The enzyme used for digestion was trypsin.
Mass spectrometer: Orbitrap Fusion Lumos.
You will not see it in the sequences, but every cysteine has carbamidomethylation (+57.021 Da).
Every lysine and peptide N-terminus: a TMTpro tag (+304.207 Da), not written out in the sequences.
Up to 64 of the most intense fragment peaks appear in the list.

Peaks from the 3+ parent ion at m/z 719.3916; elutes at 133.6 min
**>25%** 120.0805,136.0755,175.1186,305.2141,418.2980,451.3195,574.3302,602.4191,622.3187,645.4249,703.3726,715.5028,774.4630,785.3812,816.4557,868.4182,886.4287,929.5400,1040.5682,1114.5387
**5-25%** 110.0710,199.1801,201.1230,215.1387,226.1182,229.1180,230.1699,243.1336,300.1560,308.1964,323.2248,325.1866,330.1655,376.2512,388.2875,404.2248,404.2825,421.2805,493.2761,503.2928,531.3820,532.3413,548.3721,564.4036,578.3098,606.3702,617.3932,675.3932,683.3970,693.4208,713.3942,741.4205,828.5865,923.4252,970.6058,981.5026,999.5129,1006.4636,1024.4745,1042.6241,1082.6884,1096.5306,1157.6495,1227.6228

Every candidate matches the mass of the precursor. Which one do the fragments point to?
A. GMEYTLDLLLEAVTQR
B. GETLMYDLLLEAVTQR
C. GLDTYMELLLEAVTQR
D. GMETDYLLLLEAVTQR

A, which is GMEYTLDLLLEAVTQR.

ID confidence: 99%
Peaks accounted for: 136.0755: Imm-Y; 175.1186: y1; 201.1230: int. VT; 215.1387: int. TL; 229.1180: int. LD; 243.1336: int. LE; 300.1560: int. EAV; 305.2141: intact tag; 330.1655: int. TLD; 404.2248: y3; 493.2761: b2; 503.2928: y4; 574.3302: y5; 622.3187: b3; 703.3726: y6; 785.3812: b4; 816.4557: y7; 868.4182: b5-H2O; 886.4287: b5; 929.5400: y8; 981.5026: b6-H2O; 999.5129: b6; 1042.6241: y9; 1096.5306: b7-H2O; 1114.5387: b7; 1157.6495: y10; 1227.6228: b8